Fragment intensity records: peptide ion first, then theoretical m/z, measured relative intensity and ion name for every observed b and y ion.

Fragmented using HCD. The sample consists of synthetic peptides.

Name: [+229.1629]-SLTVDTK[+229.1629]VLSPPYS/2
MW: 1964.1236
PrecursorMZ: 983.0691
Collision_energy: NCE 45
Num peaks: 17
269.113 33 y2
317.202 100 b1
366.166 72 y3
430.286 54 b2
463.219 79 y4
531.334 74 b3
602.371 70 b7^2
630.402 26 b4
651.905 25 b8^2
708.447 6 b9^2
745.429 97 b5
751.963 2 b10^2
846.477 18 b6
930.548 2 b13^2
1119.661 2 y8
1203.735 9 b7
1302.803 2 b8

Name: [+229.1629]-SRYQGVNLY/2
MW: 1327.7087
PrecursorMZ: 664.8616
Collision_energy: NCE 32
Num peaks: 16
182.081 6 y1
295.165 7 y2
317.202 1 b1
382.716 5 b4^2
411.227 5 b5^2
460.761 9 b6^2
473.303 4 b2
517.783 100 b7^2
574.325 37 b8^2
636.367 3 b3
764.425 2 b4
821.447 4 b5
920.515 13 b6
1012.521 2 y8
1034.558 30 b7
1147.642 3 b8

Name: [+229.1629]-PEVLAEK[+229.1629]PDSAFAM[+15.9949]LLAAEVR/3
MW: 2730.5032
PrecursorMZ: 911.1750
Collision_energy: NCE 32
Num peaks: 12
175.119 15 y1
274.187 38 y2
456.266 15 b2
555.334 8 b3
613.381 46 b7^2
668.418 8 b4
719.421 100 b9^2
798.456 15 b11^2
868.498 15 b6
871.990 8 b12^2
907.509 8 b13^2
1294.682 8 y12

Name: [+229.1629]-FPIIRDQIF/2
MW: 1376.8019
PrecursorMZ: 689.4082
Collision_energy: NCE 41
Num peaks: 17
166.086 8 y1
279.170 4 y2
377.239 73 b1
428.784 5 b5^2
474.291 12 b2
486.297 36 b6^2
550.327 11 b7^2
587.375 77 b3
606.869 3 b8^2
678.357 13 y5
700.460 29 b4
791.441 11 y6
856.561 1 b5
904.525 6 y7
971.588 6 b6
1001.578 100 y8
1099.646 2 b7

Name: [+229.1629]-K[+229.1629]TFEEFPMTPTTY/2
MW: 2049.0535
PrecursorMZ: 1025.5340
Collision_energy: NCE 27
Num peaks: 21
182.081 2 y1
283.129 13 y2
384.177 3 y3
481.229 62 y4
582.277 14 y5
587.428 4 b1
620.853 29 b6^2
669.379 12 b7^2
688.476 2 b2
734.899 36 b8^2
785.423 100 b9^2
810.370 18 y7
835.544 2 b3
884.473 15 b11^2
934.997 13 b12^2
957.439 3 y8
964.587 5 b4
1093.629 12 b5
1240.698 31 b6
1468.791 9 b8
1569.839 18 b9

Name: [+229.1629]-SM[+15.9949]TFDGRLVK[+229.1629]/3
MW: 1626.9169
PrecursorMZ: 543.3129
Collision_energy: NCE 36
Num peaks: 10
317.202 3 b1
376.276 14 y1
401.279 100 y5^2
475.344 12 y2
520.755 1 b7^2
532.327 11 y7^2
565.285 2 b3
582.851 3 y8^2
588.428 10 y3
827.381 7 b5

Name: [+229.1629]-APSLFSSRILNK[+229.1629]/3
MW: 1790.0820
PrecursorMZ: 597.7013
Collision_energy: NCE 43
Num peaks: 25
301.207 100 b1
376.276 42 y1
398.260 3 b2
436.798 3 y5^2
480.314 5 y6^2
485.292 28 b3
490.319 53 y2
523.830 6 y7^2
538.309 14 b8^2
594.851 2 b9^2
597.364 16 y8^2
598.376 81 b4
603.403 46 y3
651.393 3 b10^2
653.906 4 y9^2
697.422 7 y10^2
708.414 3 b11^2
716.487 24 y4
745.445 24 b5
745.948 59 y11^2
832.477 8 b6
919.509 4 b7
1046.652 2 y7
1193.720 3 y8
1393.836 2 y10

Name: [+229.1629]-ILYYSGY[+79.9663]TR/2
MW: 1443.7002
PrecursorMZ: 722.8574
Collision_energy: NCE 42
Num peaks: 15
175.119 67 y1
276.167 13 y2
343.254 100 b1
456.338 73 b2
519.196 3 y3
576.218 11 y4
619.402 51 b3
663.250 22 y5
782.465 13 b4
826.313 21 y6
869.497 9 b5
926.518 10 b6
989.376 17 y7
1102.460 20 y8
1270.596 6 b8

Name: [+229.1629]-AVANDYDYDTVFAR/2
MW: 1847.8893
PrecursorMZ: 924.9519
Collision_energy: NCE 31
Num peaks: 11
175.119 43 y1
301.207 71 b1
400.276 57 b2
471.313 29 b3
593.341 100 y5
700.383 71 b5
871.431 57 y7
978.473 57 b7
1149.521 29 y9
1256.563 29 b9
1449.628 14 y12

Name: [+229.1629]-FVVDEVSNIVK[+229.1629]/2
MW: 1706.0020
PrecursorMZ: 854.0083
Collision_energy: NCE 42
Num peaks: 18
376.276 62 y1
377.239 100 b1
475.344 33 y2
476.307 54 b2
575.375 19 b3
588.428 10 y3
690.402 52 b4
702.471 5 y4
789.503 11 y5
819.445 35 b5
888.572 3 y6
918.513 11 b6
1005.545 7 b7
1017.614 4 y7
1119.588 7 b8
1132.641 2 y8
1231.710 3 y9
1232.672 4 b9

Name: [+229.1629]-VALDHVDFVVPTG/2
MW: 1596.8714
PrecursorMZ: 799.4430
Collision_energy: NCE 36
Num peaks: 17
177.087 3 y2
274.140 18 y3
329.239 1 b1
373.208 2 y4
400.276 2 b2
432.761 9 b6^2
490.274 100 b7^2
513.360 2 b3
563.808 27 b8^2
613.343 5 b9^2
628.387 17 b4
765.446 7 b5
864.514 2 b6
979.541 4 b7
1126.609 3 b8
1225.678 3 b9
1324.746 1 b10